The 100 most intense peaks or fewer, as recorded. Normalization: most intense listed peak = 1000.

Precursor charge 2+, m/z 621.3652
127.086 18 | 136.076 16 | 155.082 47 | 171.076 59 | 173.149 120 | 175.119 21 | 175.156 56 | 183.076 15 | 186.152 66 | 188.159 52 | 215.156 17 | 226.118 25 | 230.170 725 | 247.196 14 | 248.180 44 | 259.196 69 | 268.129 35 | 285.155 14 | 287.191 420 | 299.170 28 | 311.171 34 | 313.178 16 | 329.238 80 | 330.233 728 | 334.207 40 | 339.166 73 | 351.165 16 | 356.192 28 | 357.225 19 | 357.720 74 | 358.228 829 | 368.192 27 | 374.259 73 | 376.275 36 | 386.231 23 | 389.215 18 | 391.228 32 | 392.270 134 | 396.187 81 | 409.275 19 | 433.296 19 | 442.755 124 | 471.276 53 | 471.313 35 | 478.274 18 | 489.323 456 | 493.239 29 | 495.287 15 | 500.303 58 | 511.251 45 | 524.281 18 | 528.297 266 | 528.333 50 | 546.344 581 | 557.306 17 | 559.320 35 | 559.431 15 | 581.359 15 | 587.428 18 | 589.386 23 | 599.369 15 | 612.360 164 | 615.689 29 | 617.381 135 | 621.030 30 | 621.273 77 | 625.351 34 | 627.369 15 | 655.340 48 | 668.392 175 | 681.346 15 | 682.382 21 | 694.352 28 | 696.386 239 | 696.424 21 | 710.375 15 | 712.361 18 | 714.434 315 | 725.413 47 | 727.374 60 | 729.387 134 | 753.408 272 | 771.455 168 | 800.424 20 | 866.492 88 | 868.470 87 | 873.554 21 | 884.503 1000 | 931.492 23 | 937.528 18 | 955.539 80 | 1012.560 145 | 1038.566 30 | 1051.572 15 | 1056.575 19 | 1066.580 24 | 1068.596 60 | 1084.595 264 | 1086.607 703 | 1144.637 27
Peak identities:
y1 +K[TMT6plex] 376.275
y2 +P[Oxidation] 489.323
y3 +G 546.344
y4 +A 617.381
y5 +P 714.434
y5 2+ 357.720
y6 +G 771.455
y6 2+ 386.231
y7 +P[Oxidation] 884.503
y7 2+ 442.755
y8 +A 955.539
y8 2+ 478.274
b1 +[TMT6plex]-G 287.191
b2 +A 358.228
b3 +P[Oxidation] 471.276
b4 +G 528.297
b5 +P 625.351
b6 +A 696.386
b7 +G 753.408
y2-H2O 471.313
y3-H2O 528.333
y4-H2O 599.369
a1 259.196
a2 330.233
a4 500.303
a6 668.392
a7 725.413
p-H2O 2+ 612.360
GP-CO internal 127.086
GP internal 155.082
P[Oxidation]G internal 171.076
GPA internal 226.118
P[Oxidation]GP internal 268.129
AP[Oxidation]GP internal 339.166
P[Oxidation]GPAG internal 396.187
intact tag 230.170
Match: [TMT6plex]-GAP[Oxidation]GPAGP[Oxidation]K[TMT6plex] - 0.90
Molecular formula: C49[13C]8H94N12[15N]2O16 | Theoretical neutral mass: 1240.7181 Da | Share of listed intensity explained: 70% | Cleavages seen: 8 of 8 | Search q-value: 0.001 | Protein match: Collagen alpha-1(I) chain (Col1a1, P11087) | Species: Mus musculus | Neutral mass: 1240.716 Da | Order not shown by the fragments: none

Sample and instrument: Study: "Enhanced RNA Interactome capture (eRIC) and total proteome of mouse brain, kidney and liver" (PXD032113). Organism(s): Mus musculus. Sample conditions: strain: C57BL/6J; genotype: wild type. Enzyme used for proteolysis: trypsin. For these measurements the instrument was Orbitrap Fusion Lumos.